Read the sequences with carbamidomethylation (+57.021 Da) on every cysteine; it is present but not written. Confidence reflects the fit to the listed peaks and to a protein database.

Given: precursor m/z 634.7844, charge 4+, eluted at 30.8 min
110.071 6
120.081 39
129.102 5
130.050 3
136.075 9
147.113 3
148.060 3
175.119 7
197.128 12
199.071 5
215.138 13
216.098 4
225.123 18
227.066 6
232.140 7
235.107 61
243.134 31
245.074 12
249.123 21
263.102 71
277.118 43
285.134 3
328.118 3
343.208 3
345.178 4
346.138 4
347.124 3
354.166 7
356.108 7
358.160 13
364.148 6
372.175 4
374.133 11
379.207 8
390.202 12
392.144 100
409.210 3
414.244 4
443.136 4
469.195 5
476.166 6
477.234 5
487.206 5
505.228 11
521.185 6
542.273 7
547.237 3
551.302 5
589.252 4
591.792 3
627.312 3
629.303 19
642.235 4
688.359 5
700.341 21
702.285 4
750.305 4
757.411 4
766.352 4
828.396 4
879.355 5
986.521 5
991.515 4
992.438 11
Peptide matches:
  EHSGAYGM[+15.9949]GVDYAYTMVHHAPAR: highly likely
Elemental formula: C110H158N32O34S2 | Theoretical neutral mass: 2535.1060 Da | Intensity explained: 8% | Measured neutral mass: 2535.108 Da
Interpreted peaks:
110.07	imm H
136.08	imm Y
175.12	y1+
343.21	y3+
414.24	y4+
551.30	y5+
591.79	y10++
627.31	y11++
688.36	y6+
702.29	b7+
750.31	b14-H2O++
766.35	y13++

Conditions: The digesting enzyme was trypsin. Mass spectrometer Q Exactive, fragmentation HCD.